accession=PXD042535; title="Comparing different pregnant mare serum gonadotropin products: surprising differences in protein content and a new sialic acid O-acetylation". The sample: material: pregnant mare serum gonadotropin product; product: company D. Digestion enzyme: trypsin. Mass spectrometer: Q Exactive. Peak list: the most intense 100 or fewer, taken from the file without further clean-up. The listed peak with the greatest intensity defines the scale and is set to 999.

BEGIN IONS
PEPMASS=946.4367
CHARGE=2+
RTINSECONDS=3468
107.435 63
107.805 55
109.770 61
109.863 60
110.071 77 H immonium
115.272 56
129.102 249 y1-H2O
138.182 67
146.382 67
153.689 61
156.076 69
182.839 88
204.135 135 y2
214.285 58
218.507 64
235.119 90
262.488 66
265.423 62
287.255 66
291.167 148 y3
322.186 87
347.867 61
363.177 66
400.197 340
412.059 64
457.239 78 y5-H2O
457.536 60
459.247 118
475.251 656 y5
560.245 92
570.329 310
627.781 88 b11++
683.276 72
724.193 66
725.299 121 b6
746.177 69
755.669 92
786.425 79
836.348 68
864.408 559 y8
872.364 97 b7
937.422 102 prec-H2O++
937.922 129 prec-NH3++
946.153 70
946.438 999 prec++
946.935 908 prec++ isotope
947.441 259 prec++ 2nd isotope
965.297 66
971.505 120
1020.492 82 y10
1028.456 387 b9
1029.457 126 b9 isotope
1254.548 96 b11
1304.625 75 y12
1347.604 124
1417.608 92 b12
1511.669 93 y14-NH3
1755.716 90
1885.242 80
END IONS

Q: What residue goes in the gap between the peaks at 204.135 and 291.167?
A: The observed gap, 87.032, agrees with the residue mass of serine (S), 87.032.

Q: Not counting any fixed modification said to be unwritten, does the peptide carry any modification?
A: None to report.

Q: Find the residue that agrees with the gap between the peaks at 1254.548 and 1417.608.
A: That is a gap of 163.060, so it matches tyrosine (Y) (residue mass 163.063).

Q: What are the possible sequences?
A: FTDSHHFGVPEYPSSGK
Confidence: very strong, 99%

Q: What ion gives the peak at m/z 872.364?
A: Peak m/z 872.364 -> b7: the first 7 residues (FTDSHHF), charge 1+.

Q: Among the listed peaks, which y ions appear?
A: y2, y3, y5, y8, y10 and y12.

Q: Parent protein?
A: Fibrinogen A-alpha chain (O97641), residues 433 to 449; it is shared, with other genes numbering 1.

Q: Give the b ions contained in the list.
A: b6, b7, b9, b11 and b12.